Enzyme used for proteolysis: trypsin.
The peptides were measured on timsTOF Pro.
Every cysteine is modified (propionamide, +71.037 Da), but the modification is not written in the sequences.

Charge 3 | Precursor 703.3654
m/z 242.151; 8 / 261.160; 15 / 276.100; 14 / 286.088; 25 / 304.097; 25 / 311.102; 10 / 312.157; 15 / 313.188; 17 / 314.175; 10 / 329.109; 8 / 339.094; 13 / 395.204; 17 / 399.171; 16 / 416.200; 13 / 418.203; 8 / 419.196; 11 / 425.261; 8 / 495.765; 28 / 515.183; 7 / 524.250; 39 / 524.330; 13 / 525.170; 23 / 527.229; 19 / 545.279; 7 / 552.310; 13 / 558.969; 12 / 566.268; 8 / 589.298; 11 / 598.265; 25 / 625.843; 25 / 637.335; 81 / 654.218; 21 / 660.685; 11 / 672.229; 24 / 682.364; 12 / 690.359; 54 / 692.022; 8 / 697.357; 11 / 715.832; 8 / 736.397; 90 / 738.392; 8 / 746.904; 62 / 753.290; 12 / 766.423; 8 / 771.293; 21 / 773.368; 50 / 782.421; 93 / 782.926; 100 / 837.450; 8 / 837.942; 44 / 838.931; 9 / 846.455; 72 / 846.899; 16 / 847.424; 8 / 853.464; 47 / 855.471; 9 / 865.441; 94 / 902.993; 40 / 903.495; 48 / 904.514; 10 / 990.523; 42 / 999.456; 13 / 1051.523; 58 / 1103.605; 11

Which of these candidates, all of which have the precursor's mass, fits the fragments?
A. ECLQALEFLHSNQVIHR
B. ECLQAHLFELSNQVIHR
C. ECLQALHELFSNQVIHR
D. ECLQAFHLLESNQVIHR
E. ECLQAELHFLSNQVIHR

Option A: ECLQALEFLHSNQVIHR. In terms of matched b and y ions, the counts are 15 for A, 9 for B, 10 for C, 9 for D and 10 for E.

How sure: confident
Fragment matches: 242.151 LQ internal, 261.160 FL internal, 276.100 a2, 286.088 b2-H2O, 304.097 b2, 313.188 LQA internal, 399.171 b3-H2O, 425.261 y3, 495.765 y8++, 524.330 y4, 527.229 b4-H2O, 552.310 y9++, 598.265 b5-H2O, 625.843 y10++, 690.359 y11++, 697.357 p-H2O+++, 738.392 y12-NH3++, 746.904 y12++, 766.423 y6, 782.421 y13++, 782.926 y13++ iso1, 837.450 y14-H2O++, 837.942 y14-NH3++, 846.455 y14++, 853.464 y7, 902.993 y15++, 903.495 y15++ iso1, 990.523 y8, 1103.605 y9